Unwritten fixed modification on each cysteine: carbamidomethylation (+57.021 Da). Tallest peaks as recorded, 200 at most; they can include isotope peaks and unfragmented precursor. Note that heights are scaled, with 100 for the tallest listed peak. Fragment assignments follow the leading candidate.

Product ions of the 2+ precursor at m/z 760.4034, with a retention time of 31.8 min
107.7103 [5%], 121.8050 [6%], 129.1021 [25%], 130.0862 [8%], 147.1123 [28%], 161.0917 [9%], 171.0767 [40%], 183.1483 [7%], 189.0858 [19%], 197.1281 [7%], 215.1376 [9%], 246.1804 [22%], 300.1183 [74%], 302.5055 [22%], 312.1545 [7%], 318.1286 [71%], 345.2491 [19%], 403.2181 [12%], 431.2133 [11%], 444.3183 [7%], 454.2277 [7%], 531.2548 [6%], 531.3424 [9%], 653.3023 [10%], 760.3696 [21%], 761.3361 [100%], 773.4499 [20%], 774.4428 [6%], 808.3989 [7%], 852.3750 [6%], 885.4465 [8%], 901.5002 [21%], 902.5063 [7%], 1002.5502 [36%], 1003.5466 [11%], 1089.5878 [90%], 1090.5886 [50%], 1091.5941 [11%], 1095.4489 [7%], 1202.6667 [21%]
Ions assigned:
* 129.1021 = y1-H2O
* 130.0862 = y1-NH3
* 147.1123 = y1
* 161.0917 = a2
* 171.0767 = b2-H2O
* 189.0858 = b2
* 246.1804 = y2
* 300.1183 = b3-H2O
* 318.1286 = b3
* 345.2491 = y3
* 403.2181 = a4
* 431.2133 = b4
* 444.3183 = y4
* 531.3424 = y5
* 773.4499 = y7
* 901.5002 = y8
* 902.5063 = y8+i
* 1002.5502 = y9
* 1003.5466 = y9+i
* 1089.5878 = y10
* 1090.5886 = y10+i
* 1091.5941 = y10+2i
* 1202.6667 = y11
Peptide: TSEISTQNQSVVVK (very high)
Mods: none; Chemical formula: C63H110N18O25; Theoretical neutral mass: 1518.7890 Da; Precursor error: +2.2 ppm; Intensity explained: 72%; Precursor neutral mass: 1518.792 Da

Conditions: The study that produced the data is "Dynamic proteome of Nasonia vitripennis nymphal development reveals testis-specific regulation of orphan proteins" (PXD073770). Sampled organism(s): Nasonia vitripennis. Proteolysis was carried out with trypsin. The instrument was Q Exactive HF.